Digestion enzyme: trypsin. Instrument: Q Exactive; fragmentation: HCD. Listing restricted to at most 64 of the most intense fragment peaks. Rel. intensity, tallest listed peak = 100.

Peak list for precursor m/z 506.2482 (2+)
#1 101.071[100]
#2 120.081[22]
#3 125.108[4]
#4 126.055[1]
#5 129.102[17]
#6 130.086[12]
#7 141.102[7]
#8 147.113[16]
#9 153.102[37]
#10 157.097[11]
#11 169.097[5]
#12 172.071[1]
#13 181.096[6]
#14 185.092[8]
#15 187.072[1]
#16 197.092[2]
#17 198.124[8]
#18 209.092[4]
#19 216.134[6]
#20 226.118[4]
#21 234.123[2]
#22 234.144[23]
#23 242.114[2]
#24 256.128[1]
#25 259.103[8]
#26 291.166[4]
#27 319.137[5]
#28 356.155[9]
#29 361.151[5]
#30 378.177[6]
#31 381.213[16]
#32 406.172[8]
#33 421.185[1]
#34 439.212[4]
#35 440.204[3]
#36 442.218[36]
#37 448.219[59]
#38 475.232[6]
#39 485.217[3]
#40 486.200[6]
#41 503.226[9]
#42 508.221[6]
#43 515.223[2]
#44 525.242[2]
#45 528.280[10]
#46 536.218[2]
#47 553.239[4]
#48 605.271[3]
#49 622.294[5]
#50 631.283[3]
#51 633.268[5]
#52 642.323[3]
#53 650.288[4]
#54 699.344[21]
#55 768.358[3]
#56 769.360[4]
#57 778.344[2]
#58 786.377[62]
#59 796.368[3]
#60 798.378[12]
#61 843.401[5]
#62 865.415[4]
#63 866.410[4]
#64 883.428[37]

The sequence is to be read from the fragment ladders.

A neutral mass of 1010.482 Da follows from the precursor at m/z 506.2482 with charge 2+.

For the y series, read from the C-terminus and start from water plus a proton (19.018):
y1 147.113: +128.095 = K
y2 234.144: +87.031 = S
y3 381.213: +147.069 = F
y4 528.280: +147.067 = F
y5 642.323: +114.043 = N
y6 699.344: +57.021 = G
y7 786.377: +87.033 = S
y8 883.428: +97.051 = P
End of the y ladder to MH+: 128.06 = A with the terminal +57.02

Reading from the N-terminal end, the b series starts at a proton (1.007):
b2 226.118: +225.111 = possibly P + Q (order not shown)
b? 631.283: +405.165 = a gap, left open
b? 778.344: +147.061 = F
From the final b ion to the whole peptide (MH+ minus water): 215.13 = possibly K + S (order not shown)

The spectrum matches [Carbamidomethyl]-APSGNFFSK, whose calculated mass is 1010.482 Da.

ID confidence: fairly confident
Peak assignments:
m/z 147.113: y1
m/z 234.144: y2
m/z 381.213: y3
m/z 528.280: y4
m/z 642.323: y5
m/z 699.344: y6
m/z 786.377: y7
m/z 883.428: y8
m/z 442.218: y8++
m/z 226.118: b2
m/z 631.283: b6
m/z 778.344: b7
m/z 129.102: y1-H2O
m/z 130.086: y1-NH3
m/z 216.134: y2-H2O
m/z 256.128: y4-NH3++
m/z 865.415: y8-H2O
m/z 866.410: y8-NH3
m/z 101.071: a1
m/z 198.124: a2
m/z 157.097: internal-PS-CO
m/z 172.071: internal-GN
m/z 185.092: internal-PS
m/z 242.114: internal-PSG
m/z 259.103: internal-SGN
m/z 319.137: internal-GNF
m/z 356.155: internal-PSGN
m/z 406.172: internal-SGNF
m/z 503.226: internal-PSGNF
m/z 650.288: internal-PSGNFF
m/z 120.081: immonium F